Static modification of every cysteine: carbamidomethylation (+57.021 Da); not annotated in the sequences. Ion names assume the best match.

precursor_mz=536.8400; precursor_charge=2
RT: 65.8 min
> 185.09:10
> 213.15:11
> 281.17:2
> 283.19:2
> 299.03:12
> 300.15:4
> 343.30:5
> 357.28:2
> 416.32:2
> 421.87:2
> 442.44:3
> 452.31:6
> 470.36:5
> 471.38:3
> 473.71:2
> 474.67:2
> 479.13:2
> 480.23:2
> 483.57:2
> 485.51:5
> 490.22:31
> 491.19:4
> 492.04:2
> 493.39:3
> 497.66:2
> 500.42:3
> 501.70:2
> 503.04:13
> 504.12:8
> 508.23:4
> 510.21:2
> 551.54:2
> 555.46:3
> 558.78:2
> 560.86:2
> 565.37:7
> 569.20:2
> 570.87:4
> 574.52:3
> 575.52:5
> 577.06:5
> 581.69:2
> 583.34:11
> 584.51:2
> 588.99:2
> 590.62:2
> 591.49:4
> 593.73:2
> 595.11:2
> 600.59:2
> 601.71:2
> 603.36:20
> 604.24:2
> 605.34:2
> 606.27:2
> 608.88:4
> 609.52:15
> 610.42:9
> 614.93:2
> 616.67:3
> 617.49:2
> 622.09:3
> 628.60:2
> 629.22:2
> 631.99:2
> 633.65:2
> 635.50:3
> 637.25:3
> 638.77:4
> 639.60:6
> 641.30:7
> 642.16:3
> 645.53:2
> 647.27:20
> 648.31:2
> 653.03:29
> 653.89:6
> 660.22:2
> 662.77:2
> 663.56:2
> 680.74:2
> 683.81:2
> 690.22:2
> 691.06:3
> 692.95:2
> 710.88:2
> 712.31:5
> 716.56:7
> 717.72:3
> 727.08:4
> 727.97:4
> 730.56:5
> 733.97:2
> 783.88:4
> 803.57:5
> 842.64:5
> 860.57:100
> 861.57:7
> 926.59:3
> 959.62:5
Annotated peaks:
185.09,a2
213.15,b2
343.30,y3
452.31,b5-H2O
470.36,b5
490.22,y4
491.19,y4 13C
565.37,b6-H2O
583.34,b6
584.51,b6 13C
603.36,y5
604.24,y5 13C
716.56,y6
717.72,y6 13C
730.56,b7
803.57,y7
860.57,y8
861.57,y8 13C
926.59,b9
959.62,y9
Candidates:
1. IVGSILFPVK - 0.99
Calculated mass: 1071.6692 Da; Precursor error: -3.5 ppm; Explained intensity: 45%; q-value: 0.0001; From protein: Zona pellucida-binding protein 1 (ZPBP1, Q6Q2W4); Protein positions: 34-43; Organism: Gallus gallus

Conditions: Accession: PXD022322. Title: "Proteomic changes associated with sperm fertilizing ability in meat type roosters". The specimen is from Gallus gallus. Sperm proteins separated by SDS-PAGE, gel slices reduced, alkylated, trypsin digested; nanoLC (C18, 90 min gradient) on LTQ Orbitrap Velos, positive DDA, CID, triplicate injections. Experimental condition: material: spermatozoa. Proteolytic enzyme: trypsin. Data acquired on LTQ Orbitrap Velos. Fragments were measured at unit resolution, so match them within 0.5 m/z.